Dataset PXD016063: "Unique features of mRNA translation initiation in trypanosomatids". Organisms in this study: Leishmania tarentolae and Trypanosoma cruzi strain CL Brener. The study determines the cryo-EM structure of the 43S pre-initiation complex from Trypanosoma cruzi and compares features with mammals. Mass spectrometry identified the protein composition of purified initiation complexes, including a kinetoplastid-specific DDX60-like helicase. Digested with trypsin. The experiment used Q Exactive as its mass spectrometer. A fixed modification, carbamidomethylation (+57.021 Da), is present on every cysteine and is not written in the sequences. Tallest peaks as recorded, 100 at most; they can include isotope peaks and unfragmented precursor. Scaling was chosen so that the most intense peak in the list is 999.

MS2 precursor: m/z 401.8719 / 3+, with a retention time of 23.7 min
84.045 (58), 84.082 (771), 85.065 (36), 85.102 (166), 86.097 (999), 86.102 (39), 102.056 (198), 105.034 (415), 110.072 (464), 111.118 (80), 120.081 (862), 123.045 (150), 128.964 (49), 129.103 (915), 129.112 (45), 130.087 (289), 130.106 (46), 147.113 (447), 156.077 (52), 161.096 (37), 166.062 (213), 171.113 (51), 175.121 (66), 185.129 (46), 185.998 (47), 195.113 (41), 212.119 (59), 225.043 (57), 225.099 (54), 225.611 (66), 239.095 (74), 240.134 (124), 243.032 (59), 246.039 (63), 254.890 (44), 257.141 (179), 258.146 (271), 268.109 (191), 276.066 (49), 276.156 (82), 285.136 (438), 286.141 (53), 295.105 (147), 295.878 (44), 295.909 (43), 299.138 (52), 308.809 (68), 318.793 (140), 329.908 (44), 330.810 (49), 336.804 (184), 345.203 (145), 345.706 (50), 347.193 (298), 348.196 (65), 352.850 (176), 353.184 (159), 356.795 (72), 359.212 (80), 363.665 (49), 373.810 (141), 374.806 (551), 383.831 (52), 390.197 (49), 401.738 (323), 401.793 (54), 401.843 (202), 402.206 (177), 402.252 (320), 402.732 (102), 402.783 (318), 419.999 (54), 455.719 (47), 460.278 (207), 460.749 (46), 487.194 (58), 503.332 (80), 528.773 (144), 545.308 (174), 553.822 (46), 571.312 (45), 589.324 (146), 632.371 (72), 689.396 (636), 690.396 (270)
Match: FHSDKELAEK
Confidence: firm, 99%
Chemical formula: C53H82N14O18
Calculated monoisotopic mass: 1202.5932 Da
Share of listed intensity explained: 52%
Bond coverage: 8 of 9
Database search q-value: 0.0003
Precursor neutral mass: 1202.594 Da
Residues whose order the peaks leave open: S3-D4
Assigned peaks: imm. E-H2O = 84.045 | imm. K-NH3 = 84.082 | imm. L/I = 86.097 | imm. E = 102.056 | imm. H = 110.072 | imm. F = 120.081 | y(1)-H2O = 129.103 | y(1)-NH3 = 130.087 | y(1)-H2O iso1 = 130.106 | y(1) = 147.113 | internal LA = 185.129 | internal HS = 225.099 | a(2) = 257.141 | y(2)-H2O = 258.146 | y(2) = 276.156 | b(2) = 285.136 | b(2) iso1 = 286.141 | y(3) = 347.193 | y(3) iso1 = 348.196 | y(9)(3+) = 352.850 | y(9)(3+) iso1 = 353.184 | y(6)(2+) = 359.212 | b(6)-H2O(2+) = 363.665 | y(4) = 460.278 | b(4) = 487.194 | y(9)(2+) = 528.773 | y(5)-H2O = 571.312 | y(5) = 589.324